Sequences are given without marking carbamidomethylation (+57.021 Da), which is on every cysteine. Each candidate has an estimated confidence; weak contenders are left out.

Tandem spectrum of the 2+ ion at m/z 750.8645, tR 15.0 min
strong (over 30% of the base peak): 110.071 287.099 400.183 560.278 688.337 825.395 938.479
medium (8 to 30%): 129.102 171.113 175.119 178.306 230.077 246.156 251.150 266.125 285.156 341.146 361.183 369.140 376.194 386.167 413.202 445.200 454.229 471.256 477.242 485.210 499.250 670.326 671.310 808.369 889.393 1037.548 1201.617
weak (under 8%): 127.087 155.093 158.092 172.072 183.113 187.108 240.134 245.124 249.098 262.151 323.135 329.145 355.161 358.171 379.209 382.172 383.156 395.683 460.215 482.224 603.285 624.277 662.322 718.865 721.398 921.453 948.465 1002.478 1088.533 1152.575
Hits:
1) LGNDVLHQM(ox)TNSR	confident, 99%
Mods: oxidation on M9
Molecular formula: C60H101N21O22S
Theoretical neutral mass: 1499.7151 Da
Precursor mass error: -0.4 ppm
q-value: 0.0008
From protein: Fibrinogen C-terminal domain-containing protein (O3P69_015306, A0AAW0T5P5)
Position in protein: 223-235
Protein's organism: Scylla paramamosain
Neutral mass: 1499.714 Da
Cleavage: one end was not made by the enzyme
Order not shown by the fragments: L1-G2, H7-Q8
Peak labels: 825.395: y7-CH4SO | 938.479: y8-CH4SO | 688.337: y6-CH4SO | 400.183: b4 | 560.278: y5-CH4SO | 110.071: imm(H) | 287.099: internal GND | 175.119: y1 | 413.202: y7-CH4SO^2+ | 477.242: y4 | 376.194: y3 | 471.256: a5 | 889.393: y7 | 1037.548: y9-CH4SO | 285.156: b3 | 171.113: b2 | 386.167: internal GNDV | 445.200: y7^2+ | 499.250: b5 | 329.145: internal NDV | 1152.575: y10-CH4SO | 624.277: y5 | 262.151: y2 | 482.224: b5-NH3 | 718.865: parent-CH4SO^2+ | 382.172: b4-H2O | 158.092: y1-NH3 | 1002.478: y8 | 245.124: y2-NH3 | 379.209: internal LHQ | 383.156: b4-NH3 | 460.215: y4-NH3

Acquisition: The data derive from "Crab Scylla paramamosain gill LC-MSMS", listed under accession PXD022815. Sample origin: Scylla paramamosain. Digestion enzyme: trypsin. Fragmentation was carried out by HCD, with Orbitrap Fusion Lumos as the instrument.